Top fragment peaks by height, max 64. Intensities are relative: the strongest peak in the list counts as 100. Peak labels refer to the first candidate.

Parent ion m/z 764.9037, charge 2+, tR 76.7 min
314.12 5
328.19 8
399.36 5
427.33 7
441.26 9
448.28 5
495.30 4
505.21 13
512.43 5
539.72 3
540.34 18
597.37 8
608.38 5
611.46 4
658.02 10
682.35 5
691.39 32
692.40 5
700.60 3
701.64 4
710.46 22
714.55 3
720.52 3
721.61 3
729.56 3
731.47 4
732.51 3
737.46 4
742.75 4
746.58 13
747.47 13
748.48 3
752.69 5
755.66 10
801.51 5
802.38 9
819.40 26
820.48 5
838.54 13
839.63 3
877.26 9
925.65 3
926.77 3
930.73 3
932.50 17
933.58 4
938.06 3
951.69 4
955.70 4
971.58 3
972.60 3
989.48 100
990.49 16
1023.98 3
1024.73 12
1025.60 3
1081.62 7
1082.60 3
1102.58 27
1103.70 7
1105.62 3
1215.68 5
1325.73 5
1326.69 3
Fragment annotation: 448.28 = y4 | 505.21 = y5 | 691.39 = y6 | 819.40 = y7 | 932.50 = y8 | 989.48 = y9 | 495.30 = y9++ | 1102.58 = y10 | 1215.68 = y11 | 608.38 = y11++ | 658.02 = y12++ | 314.12 = b3 | 427.33 = b4 | 540.34 = b5 | 597.37 = b6 | 710.46 = b7 | 838.54 = b8 | 1024.73 = b9 | 1081.62 = b10 | 1325.73 = b12 | 802.38 = y7-NH3 | 399.36 = a4 | 512.43 = a5 | 839.63 = b8 isotope | 933.58 = y8 isotope | 990.49 = y9 isotope | 1025.60 = b9 isotope | 1082.60 = b10 isotope | 1103.70 = y10 isotope | 1326.69 = b12 isotope
Best match: VDVLLGLQWGDEGK - very strong
Modifications: none | Calculated mass: 1527.7933 Da | Share of listed intensity explained: 71% | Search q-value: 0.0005 | Measured neutral mass: 1527.793 Da | Order taken from the database: V1-D2, D11-E12, G13-K14

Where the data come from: Proteins were proteolysed with trypsin. Instrument and fragmentation method: LTQ Orbitrap Velos, CID. Low-resolution MS/MS; allow 0.5 m/z on fragment masses.